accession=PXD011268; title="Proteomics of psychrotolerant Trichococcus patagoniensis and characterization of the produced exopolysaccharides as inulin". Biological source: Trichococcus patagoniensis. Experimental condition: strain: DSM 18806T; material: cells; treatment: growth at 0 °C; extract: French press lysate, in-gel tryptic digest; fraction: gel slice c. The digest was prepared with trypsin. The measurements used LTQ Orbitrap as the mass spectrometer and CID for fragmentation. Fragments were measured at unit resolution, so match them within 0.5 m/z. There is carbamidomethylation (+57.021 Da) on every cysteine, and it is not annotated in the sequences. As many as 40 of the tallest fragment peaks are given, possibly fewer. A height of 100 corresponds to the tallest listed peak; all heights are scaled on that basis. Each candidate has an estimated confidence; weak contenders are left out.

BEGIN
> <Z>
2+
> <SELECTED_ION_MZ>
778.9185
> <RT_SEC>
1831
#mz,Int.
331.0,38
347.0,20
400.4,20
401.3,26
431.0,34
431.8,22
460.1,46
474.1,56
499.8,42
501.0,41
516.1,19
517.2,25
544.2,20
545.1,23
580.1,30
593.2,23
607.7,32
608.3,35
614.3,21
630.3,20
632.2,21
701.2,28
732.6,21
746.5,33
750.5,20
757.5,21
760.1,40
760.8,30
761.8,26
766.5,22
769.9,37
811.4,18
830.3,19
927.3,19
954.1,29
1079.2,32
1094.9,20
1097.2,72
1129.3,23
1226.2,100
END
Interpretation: AALTAGLEEAGIEPSK
Assignment confidence: 0.90
Modifications: none
Monoisotopic mass: 1555.8094 Da
Precursor mass error: +8.4 ppm
Share of listed intensity explained: 27%
Bonds covered: 6 of 15
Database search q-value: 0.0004
Protein's organism: Trichococcus patagoniensis
Neutral mass: 1555.822 Da
Order not shown by the fragments: A1-A5, G6-E8, G11-I12, P14-K16
Peaks accounted for:
y3 331.0
y4 460.1
b7-H2O 580.1
y6 630.3
y7 701.2
prec-H2O++ 769.9
y8 830.3
b10 927.3
b12 1097.2
y11 1129.3